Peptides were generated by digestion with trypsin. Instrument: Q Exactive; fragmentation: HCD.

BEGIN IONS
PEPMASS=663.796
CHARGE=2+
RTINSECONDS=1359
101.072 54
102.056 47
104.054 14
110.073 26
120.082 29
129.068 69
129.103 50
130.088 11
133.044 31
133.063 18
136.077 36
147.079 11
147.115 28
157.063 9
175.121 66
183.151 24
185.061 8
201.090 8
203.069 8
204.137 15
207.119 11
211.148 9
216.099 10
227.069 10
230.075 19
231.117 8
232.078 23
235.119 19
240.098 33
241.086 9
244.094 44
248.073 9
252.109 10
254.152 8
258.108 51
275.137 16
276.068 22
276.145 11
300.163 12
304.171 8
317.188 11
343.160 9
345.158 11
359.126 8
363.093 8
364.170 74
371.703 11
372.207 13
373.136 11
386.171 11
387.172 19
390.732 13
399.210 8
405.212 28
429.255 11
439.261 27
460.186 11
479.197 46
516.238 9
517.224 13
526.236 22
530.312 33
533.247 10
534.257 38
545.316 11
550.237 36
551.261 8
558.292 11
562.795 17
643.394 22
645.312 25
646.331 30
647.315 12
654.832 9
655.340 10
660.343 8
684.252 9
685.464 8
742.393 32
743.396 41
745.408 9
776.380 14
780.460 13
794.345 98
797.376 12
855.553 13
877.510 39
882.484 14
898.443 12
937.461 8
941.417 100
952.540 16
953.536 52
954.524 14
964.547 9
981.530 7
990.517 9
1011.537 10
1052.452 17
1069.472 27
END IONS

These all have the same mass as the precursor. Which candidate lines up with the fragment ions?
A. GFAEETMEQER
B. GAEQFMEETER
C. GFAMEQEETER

The peptide is GAEQFMEETER (B). Matched b and y ions stand at 1 for A, 9 for B and 3 for C.

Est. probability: 99%
Interpreted peaks: 101.072 a2, 102.056 imm. E, 104.054 imm. M, 120.082 imm. F, 129.068 b2, 175.121 y1, 240.098 b3-H2O, 258.108 b3, 386.171 b4, 405.212 y3, 516.238 y4-H2O, 517.224 y4-NH3, 526.236 y8-H2O++, 533.247 b5, 534.257 y4, 794.345 y6, 941.417 y7, 1052.452 y8-NH3, 1069.472 y8